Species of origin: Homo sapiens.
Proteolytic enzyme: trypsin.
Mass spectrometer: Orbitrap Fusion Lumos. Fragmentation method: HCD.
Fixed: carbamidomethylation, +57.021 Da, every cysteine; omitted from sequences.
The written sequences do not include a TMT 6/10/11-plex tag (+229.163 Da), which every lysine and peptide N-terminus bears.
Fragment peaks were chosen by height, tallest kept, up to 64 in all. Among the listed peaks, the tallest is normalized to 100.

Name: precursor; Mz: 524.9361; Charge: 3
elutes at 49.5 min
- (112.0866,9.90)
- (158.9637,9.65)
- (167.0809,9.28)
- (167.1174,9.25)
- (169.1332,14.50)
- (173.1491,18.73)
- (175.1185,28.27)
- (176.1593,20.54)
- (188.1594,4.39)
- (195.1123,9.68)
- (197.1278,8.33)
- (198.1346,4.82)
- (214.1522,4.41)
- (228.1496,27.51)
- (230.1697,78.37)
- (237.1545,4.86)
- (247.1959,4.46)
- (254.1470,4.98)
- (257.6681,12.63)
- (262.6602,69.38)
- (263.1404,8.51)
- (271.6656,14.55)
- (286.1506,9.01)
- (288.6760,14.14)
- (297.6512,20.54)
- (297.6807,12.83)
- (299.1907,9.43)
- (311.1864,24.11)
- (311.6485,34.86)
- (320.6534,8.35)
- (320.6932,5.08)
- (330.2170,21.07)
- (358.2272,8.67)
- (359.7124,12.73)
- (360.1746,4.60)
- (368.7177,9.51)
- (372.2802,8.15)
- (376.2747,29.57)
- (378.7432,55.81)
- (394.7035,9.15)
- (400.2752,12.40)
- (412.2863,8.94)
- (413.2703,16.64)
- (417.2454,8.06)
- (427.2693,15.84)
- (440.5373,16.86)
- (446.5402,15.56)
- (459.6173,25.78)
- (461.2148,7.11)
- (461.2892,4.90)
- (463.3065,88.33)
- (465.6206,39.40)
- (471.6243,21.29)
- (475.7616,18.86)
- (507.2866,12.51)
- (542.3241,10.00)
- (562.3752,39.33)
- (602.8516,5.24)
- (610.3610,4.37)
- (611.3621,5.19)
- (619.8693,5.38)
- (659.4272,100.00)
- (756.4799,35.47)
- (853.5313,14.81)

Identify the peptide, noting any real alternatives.
S[Phospho]RS[Phospho]PPPVSK (confidence 99%)

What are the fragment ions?
659.43 y4, 463.31 y2, 230.17 intact tag, 378.74 y5++, 562.38 y3, 756.48 y5, 311.65 b3-H3PO4++, 376.27 y1, 228.15 b2-H3PO4++, 330.22 y4++, 427.27 y6++, 853.53 y6, 112.09 imm. R-NH3, 360.17 b4-H3PO4++

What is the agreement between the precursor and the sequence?
m/z (calc) = 524.9366; error = -0.9 ppm.

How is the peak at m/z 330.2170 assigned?
At m/z 330.2170: y4++, corresponding to the last 4 residues (PVSK), charge 2+.

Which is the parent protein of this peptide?
Serine/arginine-rich splicing factor 2 (SRSF2, Q01130), residues 189 to 197.

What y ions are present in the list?
y1, y2, y3, y4, y5 and y6.